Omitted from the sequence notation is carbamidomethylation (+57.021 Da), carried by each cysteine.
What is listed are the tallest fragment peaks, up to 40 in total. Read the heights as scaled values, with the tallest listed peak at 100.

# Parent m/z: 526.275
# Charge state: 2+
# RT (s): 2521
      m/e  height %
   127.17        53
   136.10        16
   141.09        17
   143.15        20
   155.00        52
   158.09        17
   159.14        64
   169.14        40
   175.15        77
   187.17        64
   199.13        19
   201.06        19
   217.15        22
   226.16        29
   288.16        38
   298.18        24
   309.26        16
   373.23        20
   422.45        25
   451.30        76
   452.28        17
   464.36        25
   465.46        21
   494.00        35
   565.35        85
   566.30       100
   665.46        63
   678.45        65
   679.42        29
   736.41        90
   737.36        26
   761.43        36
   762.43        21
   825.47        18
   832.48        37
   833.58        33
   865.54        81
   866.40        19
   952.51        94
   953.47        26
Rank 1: VSEAVDYLR (very high)
Mods: none
Calculated mass: 1050.5346 Da
Bond coverage: 7 of 8
Measured neutral mass: 1050.535 Da
Order taken from the database: Y7-L8
Annotated peaks: imm(Y) (136.10); y(1)-NH3 (158.09); a(2) (159.14); b(2)-H2O (169.14); y(1) (175.15); b(2) (187.17); a(3) or y(2) (288.16); b(3)-H2O (298.18); y(3) (451.30); y(3) 13C (452.28); y(4) (566.30); y(5) (665.46); y(6) (736.41); y(6) 13C (737.36); y(7) (865.54); y(7) 13C (866.40); y(8) (952.51); y(8) 13C (953.47)

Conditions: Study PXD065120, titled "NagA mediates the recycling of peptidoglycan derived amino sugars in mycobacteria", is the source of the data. Derived from Mycolicibacterium smegmatis. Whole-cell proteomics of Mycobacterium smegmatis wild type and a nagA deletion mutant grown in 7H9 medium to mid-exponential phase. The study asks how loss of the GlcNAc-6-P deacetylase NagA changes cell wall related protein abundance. Experimental condition: material: whole cells; medium: Middlebrook 7H9; time: mid-exponential phase (OD600 0.8); genotype: wild type. The protease used was trypsin. Instrument for these spectra: Orbitrap Fusion. The fragment scans are low resolution (about ±0.5 m/z).